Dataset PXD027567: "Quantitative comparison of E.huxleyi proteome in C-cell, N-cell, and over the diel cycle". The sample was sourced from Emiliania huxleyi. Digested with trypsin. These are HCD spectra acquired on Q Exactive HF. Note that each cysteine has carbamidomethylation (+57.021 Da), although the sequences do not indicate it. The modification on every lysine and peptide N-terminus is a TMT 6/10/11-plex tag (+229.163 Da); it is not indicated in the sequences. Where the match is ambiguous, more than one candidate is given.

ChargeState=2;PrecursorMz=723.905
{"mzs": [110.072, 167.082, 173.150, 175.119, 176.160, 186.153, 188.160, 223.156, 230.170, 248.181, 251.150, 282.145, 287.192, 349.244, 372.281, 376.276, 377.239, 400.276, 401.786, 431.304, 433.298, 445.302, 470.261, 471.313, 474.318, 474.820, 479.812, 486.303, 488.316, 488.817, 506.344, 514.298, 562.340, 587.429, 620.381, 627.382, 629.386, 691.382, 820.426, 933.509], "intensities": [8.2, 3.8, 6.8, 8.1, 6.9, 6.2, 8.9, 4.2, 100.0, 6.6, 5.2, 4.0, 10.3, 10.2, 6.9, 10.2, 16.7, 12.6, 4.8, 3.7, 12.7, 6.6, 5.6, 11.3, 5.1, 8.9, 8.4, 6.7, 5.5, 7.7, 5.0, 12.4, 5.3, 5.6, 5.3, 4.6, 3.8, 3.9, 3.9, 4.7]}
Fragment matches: 376.276 y1 | 433.298 y2 | 562.340 y3 | 691.382 y4 | 820.426 y5 | 933.509 y6 | 377.239 b1 | 514.298 b2 | 627.382 b3 | 349.244 a1 | 486.303 a2 | 110.072 H immonium | 230.170 intact tag
First choice: FHLEEEGK (firm, 99%)
Modified residues: only the fixed ones; Molecular formula: C60[13C]8H105N13[15N]2O19; Calculated monoisotopic mass: 1445.7920 Da; Intensity explained: 53%; Bond coverage: 7 of 7; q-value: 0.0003; Neutral mass: 1445.795 Da; Residues whose order the peaks leave open: none